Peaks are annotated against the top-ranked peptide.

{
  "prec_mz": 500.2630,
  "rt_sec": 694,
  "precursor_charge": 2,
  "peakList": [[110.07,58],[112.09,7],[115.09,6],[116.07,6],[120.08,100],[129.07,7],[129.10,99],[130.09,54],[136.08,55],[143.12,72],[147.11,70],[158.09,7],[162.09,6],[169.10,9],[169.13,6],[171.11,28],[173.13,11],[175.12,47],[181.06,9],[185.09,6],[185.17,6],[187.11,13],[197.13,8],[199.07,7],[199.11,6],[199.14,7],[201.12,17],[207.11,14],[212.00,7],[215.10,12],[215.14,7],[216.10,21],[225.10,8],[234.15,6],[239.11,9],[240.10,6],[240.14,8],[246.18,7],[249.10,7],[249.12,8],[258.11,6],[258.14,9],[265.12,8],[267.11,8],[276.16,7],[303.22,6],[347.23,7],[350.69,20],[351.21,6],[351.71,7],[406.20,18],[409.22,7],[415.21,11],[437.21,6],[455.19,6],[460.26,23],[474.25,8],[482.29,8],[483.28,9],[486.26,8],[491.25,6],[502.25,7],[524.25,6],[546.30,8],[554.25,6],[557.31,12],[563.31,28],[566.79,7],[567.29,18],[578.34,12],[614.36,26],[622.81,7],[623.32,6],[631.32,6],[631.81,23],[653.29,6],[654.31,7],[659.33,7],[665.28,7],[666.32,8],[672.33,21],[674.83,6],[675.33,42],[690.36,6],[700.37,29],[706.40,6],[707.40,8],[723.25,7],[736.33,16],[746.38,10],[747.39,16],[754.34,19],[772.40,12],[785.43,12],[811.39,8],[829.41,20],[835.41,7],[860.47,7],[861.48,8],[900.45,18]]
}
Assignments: 147.11 [y1 +K], 246.18 [y2 +V], 347.23 [y3 +T], 563.31 [y5 +SE], 700.37 [y6 +H], 350.69 [y6^2+], 829.41 [y7 +E], 415.21 [y7^2+], 171.11 [b2 +GL], 437.21 [b4 +EH], 524.25 [b5 +S], 653.29 [b6 +E], 754.34 [b7 +T], 129.10 [y1-18], 130.09 [y1-17], 406.20 [y7-18^2+], 736.33 [b7-18], 143.12 [a2], 409.22 [a4], 491.25 [prec-18^2+], 455.19 [int HSET], 110.07 [imm H]
Best match: GLEHSETVK
ID confidence: 99%
Not ruled out: none found
Molecular formula: C42H70N12O16
Precursor error: +8.2 ppm
Intensity explained: 39%
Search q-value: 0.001
From protein: Thioredoxin domain-containing protein 5 (TXNDC5, Q8NBS9)
Position in protein: 233-241
Organism: Homo sapiens
Measured neutral mass: 998.511 Da
Cleavage: one end was not made by the enzyme
Stretches of unproven order: G1-L2

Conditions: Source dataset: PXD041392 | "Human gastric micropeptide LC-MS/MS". Organism: Homo sapiens. Proteins were digested with trypsin. How were the spectra acquired? On Orbitrap Fusion Lumos, using HCD.